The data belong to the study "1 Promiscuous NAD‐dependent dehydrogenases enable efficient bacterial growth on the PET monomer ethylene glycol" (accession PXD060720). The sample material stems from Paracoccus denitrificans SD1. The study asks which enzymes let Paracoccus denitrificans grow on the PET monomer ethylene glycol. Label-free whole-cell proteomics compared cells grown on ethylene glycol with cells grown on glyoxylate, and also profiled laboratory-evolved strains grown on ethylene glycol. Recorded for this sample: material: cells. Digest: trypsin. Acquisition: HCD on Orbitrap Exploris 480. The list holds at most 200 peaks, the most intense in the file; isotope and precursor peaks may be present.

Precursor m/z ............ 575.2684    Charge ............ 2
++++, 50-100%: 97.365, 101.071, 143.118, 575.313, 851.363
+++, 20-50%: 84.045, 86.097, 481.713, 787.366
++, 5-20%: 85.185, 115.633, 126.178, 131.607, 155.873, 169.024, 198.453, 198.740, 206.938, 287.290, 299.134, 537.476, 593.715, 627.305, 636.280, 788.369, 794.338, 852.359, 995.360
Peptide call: GLQGSAQGM[Oxidation]ER [90%]
PTMs: oxidation on M9
Error: -1.9 ppm
Share of listed intensity explained: 51%
Cleavages seen: 3 of 10
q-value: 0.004
Organism: Paracoccus denitrificans
Observed mass: 1148.522 Da
Residues whose order the peaks leave open: G1-Q3, S5-A6, Q7-R11
What each peak is: 143.12 a2, 101.07 imm Q, 851.36 y8, 787.37 y8-CH4SO, 86.10 imm L/I, 481.71 y9-NH3 2+, 84.05 imm E-H2O, 794.34 y7, 636.28 y5, 852.36 y8 isotope, 788.37 y8-CH4SO isotope